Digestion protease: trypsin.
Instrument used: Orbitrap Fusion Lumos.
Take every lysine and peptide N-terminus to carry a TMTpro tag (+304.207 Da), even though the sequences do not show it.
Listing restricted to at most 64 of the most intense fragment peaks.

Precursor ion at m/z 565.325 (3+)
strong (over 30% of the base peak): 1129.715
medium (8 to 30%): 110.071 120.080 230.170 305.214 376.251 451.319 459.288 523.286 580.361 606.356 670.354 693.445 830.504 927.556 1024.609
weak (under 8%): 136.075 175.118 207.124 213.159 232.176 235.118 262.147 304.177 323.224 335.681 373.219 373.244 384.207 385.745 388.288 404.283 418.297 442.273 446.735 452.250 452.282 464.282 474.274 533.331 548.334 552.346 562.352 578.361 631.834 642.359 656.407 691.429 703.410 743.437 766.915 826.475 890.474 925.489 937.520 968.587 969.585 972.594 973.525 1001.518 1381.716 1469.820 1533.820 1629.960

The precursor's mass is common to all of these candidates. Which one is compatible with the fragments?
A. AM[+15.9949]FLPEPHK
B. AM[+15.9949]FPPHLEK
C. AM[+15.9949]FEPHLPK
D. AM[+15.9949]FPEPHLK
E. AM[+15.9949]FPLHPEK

Answer: B, AM[+15.9949]FPPHLEK.

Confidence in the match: almost certain, 99%
Annotated peaks:
ion	m/z
imm(H)	110.071
imm(F)	120.080
tag ion	305.214
b1	376.251
y1	451.319
b2-CH4SO	459.288
y5++	464.282
b2	523.286
y2-H2O	562.352
y2	580.361
b3-CH4SO	606.356
a3	642.359
b3	670.354
y3	693.445
b4-CH4SO	703.410
y4	830.504
y5	927.556
b6-CH4SO	937.520
a6	973.525
b6	1001.518
y6	1024.609